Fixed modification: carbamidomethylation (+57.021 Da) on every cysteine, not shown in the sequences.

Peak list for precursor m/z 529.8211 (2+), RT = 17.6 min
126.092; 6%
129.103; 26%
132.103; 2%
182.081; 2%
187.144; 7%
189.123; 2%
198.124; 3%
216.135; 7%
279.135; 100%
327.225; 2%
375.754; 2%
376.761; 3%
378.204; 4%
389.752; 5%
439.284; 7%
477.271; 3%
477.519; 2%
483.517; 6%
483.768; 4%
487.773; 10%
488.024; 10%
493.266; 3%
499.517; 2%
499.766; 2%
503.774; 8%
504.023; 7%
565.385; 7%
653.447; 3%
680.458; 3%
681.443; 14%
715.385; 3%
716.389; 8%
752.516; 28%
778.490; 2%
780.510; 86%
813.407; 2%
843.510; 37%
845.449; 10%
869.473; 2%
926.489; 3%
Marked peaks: 182.08 y1 +Y, 279.14 y2 +P, 378.20 y3 +V, 477.27 y4 +V, 843.51 y7 +PRL, 216.14 b2 +SK, 681.44 b6, 780.51 b7 +V, 439.28 b8++ +P, 198.12 b2-H2O, 653.45 a6, 752.52 a7, 565.39 internal PRLVV
Peptide call: SKPRLVVPY
Estimated confidence: 0.99
Other possibilities: none
Mods: none
Chemical formula: C50H83N13O12
Theoretical neutral mass: 1057.6284 Da
Precursor error: -0.7 ppm
Protein: Calcium-binding tyrosine phosphorylation-regulated protein (CABYR, O75952)
Location: 4-12
Species: Homo sapiens
Measured neutral mass: 1057.628 Da
Stretches of unproven order: S1-K2, P3-L5

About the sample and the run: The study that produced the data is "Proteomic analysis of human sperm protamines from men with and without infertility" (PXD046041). Source species: Homo sapiens. Experimental condition: material: sperm; extract: acid-extracted protamines, gel bands of protamine 1 and 2. Proteolysis: chymotrypsin. Data acquired on Orbitrap Fusion Lumos.